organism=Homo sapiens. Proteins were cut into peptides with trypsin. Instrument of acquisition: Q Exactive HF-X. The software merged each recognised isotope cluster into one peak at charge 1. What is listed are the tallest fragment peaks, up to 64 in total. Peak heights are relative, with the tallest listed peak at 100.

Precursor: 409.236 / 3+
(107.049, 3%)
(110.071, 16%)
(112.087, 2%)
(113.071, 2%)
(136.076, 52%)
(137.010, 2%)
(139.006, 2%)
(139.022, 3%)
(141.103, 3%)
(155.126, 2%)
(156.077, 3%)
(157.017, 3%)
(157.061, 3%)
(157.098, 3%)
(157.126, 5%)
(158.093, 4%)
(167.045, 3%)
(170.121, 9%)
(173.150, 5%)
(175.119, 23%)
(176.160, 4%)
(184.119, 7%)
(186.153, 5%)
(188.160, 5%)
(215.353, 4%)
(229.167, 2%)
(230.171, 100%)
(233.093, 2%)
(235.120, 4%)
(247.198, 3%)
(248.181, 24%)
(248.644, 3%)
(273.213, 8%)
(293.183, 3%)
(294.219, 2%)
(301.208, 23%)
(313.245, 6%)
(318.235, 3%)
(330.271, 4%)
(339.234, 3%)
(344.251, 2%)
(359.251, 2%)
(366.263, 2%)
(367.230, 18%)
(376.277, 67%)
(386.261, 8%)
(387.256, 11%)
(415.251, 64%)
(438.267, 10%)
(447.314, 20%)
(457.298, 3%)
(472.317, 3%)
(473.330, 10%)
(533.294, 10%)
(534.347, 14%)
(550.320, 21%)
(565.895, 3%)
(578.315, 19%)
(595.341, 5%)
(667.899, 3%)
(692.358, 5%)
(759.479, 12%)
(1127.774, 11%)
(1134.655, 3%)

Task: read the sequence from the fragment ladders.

The precursor at m/z 409.236 with charge 3+ has a neutral mass of 1224.686 Da.

Reading from the C-terminal end, the y series starts at water plus a proton (19.018):
y1 376.277: +357.259 = K(+229.16)
y2 447.314: +71.037 = A
y3 534.347: +87.033 = S
Difference between MH+ and the last y ion: 691.35 = a gap that this step does not resolve

b series, N-terminal end first, starting from the mass of a proton (1.007):
b1 301.208: +300.201 = A with the terminal +229.16
b2 415.251: +114.043 = N
b3 578.315: +163.064 = Y
b4 692.358: +114.043 = N
Interval from the last b ion to the full peptide (MH+ less H2O): 515.32 = a gap that this step does not resolve

Match: (+229.16)-ANYNSAK(+229.16), calculated mass 1224.687 Da.

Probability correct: 98%
Labelled peaks:
mz,ion
376.277,y_1
447.314,y_2
534.347,y_3
301.208,b_1
415.251,b_2
578.315,b_3
692.358,b_4
359.251,y_1-NH3
273.213,a_1
387.256,a_2
550.320,a_3
136.076,immonium Y
230.171,cleaved tag